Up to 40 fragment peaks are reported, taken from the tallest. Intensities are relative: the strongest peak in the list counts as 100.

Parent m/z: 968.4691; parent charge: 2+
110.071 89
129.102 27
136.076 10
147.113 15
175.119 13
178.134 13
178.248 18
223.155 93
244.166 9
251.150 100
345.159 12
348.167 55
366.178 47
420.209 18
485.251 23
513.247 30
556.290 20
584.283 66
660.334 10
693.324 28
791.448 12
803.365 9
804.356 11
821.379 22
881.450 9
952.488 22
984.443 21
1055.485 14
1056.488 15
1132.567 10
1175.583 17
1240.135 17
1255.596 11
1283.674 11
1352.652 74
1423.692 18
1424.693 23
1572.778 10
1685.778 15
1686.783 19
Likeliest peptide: HLDFAPSLAYQC(+57.02)LASDK, very high
Mass error: +2.1 ppm
Intensity explained: 88%
Backbone bonds with an ion: 11 of 16
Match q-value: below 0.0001
Neutral mass: 1934.924 Da
Annotation: 110.071 -> Imm-H, 129.102 -> y1-H2O, 136.076 -> Imm-Y, 147.113 -> y1, 223.155 -> a2, 251.150 -> b2, 345.159 -> int C(+57.02)LA, 348.167 -> b3-H2O, 366.178 -> b3, 420.209 -> y4, 485.251 -> a4, 513.247 -> b4, 556.290 -> a5, 584.283 -> b5, 660.334 -> int PSLAYQ, 693.324 -> y6, 803.365 -> y7-H2O, 804.356 -> y7-NH3, 821.379 -> y7, 881.450 -> b8, 952.488 -> b9, 984.443 -> y8, 1055.485 -> y9, 1056.488 -> y9 isotope, 1255.596 -> y11, 1352.652 -> y12, 1423.692 -> y13, 1424.693 -> y13 isotope, 1685.778 -> y15, 1686.783 -> y15 isotope

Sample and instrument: Organism of origin: Prevotella intermedia ATCC 25611 = DSM 20706. Sample details: strain: ATCC 25611. The protease here was trypsin. Mass spectrometer used: Orbitrap Fusion Lumos.